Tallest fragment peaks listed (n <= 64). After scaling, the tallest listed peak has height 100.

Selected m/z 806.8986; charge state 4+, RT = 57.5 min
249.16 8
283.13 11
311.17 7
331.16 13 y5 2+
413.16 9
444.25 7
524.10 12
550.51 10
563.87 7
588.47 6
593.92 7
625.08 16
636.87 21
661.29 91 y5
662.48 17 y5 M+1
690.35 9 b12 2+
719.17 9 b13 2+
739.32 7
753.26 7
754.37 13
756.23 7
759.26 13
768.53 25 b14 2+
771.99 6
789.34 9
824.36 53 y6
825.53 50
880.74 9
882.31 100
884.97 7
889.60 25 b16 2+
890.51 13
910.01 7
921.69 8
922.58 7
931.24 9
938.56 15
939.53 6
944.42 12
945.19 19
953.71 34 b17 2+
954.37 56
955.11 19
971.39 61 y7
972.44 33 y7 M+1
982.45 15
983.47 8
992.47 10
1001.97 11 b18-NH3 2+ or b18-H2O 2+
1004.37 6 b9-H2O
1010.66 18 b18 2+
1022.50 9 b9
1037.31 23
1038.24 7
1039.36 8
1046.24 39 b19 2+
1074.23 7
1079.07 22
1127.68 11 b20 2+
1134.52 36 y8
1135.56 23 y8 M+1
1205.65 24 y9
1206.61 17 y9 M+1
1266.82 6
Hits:
- EGIHAQ(deam)QKEPM(ox)IGVNQELAYFYPELFR	weak, 40%
- EGIHAQ(deam)QKEP(ox)MIGVNQELAYFYPELFR	very weak, 30%
- EGIHAQQ(deam)KEPM(ox)IGVNQELAYFYPELFR	very weak, 25%
Source protein: Alpha-S1-casein (CSN1S1, P02662)

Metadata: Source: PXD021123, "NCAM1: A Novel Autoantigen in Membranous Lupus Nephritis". Taxonomy: Homo sapiens. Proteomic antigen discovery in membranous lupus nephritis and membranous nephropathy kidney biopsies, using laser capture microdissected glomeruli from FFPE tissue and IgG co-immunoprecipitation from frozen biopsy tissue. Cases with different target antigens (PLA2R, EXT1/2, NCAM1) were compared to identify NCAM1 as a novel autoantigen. The peptides come from proteins digested with trypsin. Acquired on Orbitrap Fusion Lumos with HCD. Fragment tolerance: 0.5 m/z.